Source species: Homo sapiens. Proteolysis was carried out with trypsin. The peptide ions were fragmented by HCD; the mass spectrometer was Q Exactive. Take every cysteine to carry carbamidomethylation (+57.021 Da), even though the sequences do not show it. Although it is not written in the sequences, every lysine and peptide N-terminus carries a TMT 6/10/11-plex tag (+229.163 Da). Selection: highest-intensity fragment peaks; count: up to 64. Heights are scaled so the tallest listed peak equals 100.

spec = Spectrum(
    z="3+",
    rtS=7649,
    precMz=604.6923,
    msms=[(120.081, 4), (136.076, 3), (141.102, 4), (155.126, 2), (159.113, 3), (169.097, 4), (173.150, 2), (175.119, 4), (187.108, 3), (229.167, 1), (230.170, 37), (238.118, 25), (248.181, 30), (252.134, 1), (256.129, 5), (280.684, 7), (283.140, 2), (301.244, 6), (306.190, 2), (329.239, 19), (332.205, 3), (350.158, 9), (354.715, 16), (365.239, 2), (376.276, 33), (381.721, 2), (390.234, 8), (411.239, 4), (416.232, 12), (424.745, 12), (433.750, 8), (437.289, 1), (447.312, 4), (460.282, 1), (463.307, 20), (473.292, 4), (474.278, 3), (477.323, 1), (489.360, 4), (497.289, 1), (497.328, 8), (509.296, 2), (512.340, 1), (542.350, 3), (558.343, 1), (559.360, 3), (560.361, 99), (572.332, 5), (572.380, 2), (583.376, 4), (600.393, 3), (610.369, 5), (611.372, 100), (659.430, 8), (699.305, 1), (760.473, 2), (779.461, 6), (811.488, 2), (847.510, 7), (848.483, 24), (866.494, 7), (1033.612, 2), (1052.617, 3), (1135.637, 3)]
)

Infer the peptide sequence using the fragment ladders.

Precursor (3+) at m/z 604.6923: neutral mass 1811.055 Da.

y series, C-terminal residue first, counted from water plus a proton (19.018):
y1 376.276: +357.258 = K(+229.16)
y2 463.307: +87.031 = S
y3 560.361: +97.054 = P
y4 659.430: +99.069 = V
y5 760.473: +101.043 = T
y6 847.510: +87.037 = S
y8 1033.612: +186.102 = perhaps S + V (order unknown)
Remainder from the last y ion to MH+: 778.45 = an open gap

b series, reading in from the N-terminus, initial value a proton (1.007):
b1 329.239: +328.232 = V with the terminal +229.16
b3 497.328: +168.089 = perhaps A + P (order unknown)
b4 611.372: +114.044 = N
b6 779.461: +168.089 = perhaps A + P (order unknown)
b7 866.494: +87.033 = S

Between the cleavages of b 866.494 and y 847.510, by the precursor mass: 99.07 = V

So far the sequence reads V<gap 168.089>N<gap 168.089>SVSTVPSK, with masses in place of the unread parts.

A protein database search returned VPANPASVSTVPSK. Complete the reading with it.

PA weighs 168.090, for the gap of 168.089.
PA weighs 168.090, for the gap of 168.089.
Its calculated mass is 1811.056 Da, and the precursor gives 1811.055.

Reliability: confident, 99%
Labelled peaks: 376.276 (y1+) | 463.307 (y2+) | 560.361 (y3+) | 280.684 (y3++) | 659.430 (y4+) | 760.473 (y5+) | 847.510 (y6+) | 1033.612 (y8+) | 329.239 (b1+) | 497.328 (b3+) | 611.372 (b4+) | 779.461 (b6+) | 866.494 (b7+) | 542.350 (y3-H2O+) | 848.483 (b7-H2O+) | 1135.637 (b10-H2O+) | 301.244 (a1+) | 583.376 (a4+) | 141.102 (internal-PA-CO) | 159.113 (internal-SV-CO) | 169.097 (internal-PA) | 187.108 (internal-SV) | 238.118 (internal-PAS-H2O) | 256.129 (internal-PAS) | 283.140 (internal-PAN) | 230.170 (intact tag)